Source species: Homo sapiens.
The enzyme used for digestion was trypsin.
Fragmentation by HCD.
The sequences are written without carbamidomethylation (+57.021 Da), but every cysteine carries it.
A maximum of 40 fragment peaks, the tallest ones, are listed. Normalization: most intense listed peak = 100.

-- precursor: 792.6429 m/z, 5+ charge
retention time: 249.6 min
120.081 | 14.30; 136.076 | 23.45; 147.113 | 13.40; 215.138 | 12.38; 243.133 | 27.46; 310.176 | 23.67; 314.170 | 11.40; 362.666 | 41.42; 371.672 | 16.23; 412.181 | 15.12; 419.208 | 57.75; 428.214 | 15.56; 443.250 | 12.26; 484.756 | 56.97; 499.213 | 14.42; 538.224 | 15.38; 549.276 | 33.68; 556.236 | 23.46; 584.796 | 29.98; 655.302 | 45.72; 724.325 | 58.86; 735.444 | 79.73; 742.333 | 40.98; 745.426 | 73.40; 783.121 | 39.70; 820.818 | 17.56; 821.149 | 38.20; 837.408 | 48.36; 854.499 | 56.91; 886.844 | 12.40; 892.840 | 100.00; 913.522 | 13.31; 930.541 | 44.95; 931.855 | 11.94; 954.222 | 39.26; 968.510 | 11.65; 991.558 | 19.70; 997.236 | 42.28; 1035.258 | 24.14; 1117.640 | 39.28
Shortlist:
1. [Acetyl]-EGNASGVSLLEALDTILPPTRPTDKPLRLPLQDVYK (prob. 90%)
Elemental formula: C177H292N46O56 | Calculated monoisotopic mass: 3958.1415 Da | Precursor mass error: +9.2 ppm | Share of listed intensity explained: 53% | Bonds covered: 11 of 35 | Protein: Elongation factor 1-alpha 2 (EEF1A2, Q05639) | Location: 220-255 | Protein's organism: Homo sapiens | Neutral mass: 3958.178 Da | Order not fixed by the main ion series: E1-L10, P18-D24, K25-V34
Peak assignments: 136.076 = Y immonium, 147.113 = y1+, 215.138 = internal-TI, 243.133 = internal-LE, 310.176 = y2+, 314.170 = internal-LEA, 443.250 = internal-SLLE, 735.444 = y12++, 745.426 = y19+++, 783.121 = y20+++, 820.818 = y21+++, 821.149 = y21+++ isotope, 854.499 = y22+++, 892.840 = y23+++, 930.541 = y24+++, 954.222 = y25+++, 997.236 = y26+++, 1117.640 = y19++